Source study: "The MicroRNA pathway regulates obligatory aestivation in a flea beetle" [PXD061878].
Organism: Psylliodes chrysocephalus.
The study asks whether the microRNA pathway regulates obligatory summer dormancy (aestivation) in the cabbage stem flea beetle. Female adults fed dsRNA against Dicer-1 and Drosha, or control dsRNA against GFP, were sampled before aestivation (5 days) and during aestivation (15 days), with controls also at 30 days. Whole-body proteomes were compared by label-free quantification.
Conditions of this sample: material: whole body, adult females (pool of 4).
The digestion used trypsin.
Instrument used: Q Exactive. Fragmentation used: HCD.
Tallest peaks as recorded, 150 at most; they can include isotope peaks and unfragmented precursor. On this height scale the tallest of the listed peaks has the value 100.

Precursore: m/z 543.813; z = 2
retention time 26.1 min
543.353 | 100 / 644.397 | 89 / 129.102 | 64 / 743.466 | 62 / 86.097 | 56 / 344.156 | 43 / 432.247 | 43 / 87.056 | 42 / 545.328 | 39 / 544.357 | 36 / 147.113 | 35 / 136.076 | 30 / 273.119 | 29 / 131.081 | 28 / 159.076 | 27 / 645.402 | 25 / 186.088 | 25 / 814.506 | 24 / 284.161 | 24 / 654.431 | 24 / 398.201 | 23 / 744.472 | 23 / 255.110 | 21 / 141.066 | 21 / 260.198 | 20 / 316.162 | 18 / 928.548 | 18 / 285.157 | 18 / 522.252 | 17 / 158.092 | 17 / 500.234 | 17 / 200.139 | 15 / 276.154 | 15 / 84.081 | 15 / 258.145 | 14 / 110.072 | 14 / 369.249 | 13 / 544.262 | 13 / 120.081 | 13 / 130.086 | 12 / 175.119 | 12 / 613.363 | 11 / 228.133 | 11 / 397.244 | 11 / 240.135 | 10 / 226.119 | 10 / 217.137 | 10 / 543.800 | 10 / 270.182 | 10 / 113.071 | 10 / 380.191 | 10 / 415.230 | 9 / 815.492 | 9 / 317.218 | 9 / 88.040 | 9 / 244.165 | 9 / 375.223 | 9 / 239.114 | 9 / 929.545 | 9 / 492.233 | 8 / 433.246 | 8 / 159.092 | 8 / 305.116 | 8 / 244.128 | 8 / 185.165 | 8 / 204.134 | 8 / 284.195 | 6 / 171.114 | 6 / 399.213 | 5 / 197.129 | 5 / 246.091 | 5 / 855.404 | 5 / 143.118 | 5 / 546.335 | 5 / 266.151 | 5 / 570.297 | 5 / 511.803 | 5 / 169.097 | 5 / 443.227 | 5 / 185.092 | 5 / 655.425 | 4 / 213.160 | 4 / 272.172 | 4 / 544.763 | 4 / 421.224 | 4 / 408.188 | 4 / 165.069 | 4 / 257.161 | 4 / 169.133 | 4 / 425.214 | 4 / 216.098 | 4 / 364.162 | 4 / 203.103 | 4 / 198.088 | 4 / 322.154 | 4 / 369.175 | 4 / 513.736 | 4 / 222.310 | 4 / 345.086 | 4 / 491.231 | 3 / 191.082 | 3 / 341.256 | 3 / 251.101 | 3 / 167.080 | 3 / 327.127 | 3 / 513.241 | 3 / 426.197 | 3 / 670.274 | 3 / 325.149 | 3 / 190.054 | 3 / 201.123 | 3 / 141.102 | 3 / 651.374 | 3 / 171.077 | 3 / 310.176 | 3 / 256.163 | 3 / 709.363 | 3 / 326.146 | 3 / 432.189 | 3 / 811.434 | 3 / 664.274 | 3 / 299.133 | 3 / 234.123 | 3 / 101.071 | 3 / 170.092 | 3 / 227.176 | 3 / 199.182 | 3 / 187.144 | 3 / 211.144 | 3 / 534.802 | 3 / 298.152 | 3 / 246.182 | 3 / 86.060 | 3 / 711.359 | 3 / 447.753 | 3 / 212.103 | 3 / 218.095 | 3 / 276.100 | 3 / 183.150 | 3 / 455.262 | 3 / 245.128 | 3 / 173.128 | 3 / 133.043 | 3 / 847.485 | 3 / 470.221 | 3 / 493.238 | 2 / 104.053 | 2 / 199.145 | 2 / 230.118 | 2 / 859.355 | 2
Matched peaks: y1 (147.11) | y2 (276.15) | y3 (375.22) | y4 (432.25) | y6 (644.40) | y7 (743.47) | y8 (814.51) | y9 (928.55) | b2 (159.08) | b3 (273.12) | b4 (344.16) | b5 (443.23) | y1-H2O (129.10) | y1-NH3 (130.09) | y2-H2O (258.15) | b2-H2O (141.07) | b3-H2O (255.11) | b4-H2O (326.15) | b4-NH3 (327.13) | b5-H2O (425.21) | b5-NH3 (426.20) | a2 (131.08) | a3 (245.13) | a4 (316.16) | a5 (415.23) | p-H2O++ (534.80) | int AV-CO (143.12) | int NA-CO (158.09) | int AV (171.11) | int VL-CO (185.17) | int NA (186.09) | int TN-H2O (198.09) | int VV (199.15) | int VL (213.16) | int TN (216.10) | int AVV (270.18) | int NAV (285.16) | int VVLG (369.25) | immonium K-NH3 (84.08) | immonium L/I (86.10) | immonium N (87.06) | y4 M+1 (433.25) | y6 M+1 (645.40) | y7 M+1 (744.47) | y9 M+1 (929.55)
Top candidate: GTNAVVLGVEK (confidence 99%)
Molecular formula: C47H83N13O16
Calculated mass: 1085.6081 Da
Cleavages seen: 8 of 10
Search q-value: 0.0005
Source protein: Proteasome subunit alpha type (PSYICH_LOCUS9129, A0A9P0CYY3)
Position in protein: 39-49
Residues whose order the peaks leave open: G1-T2, V6-L7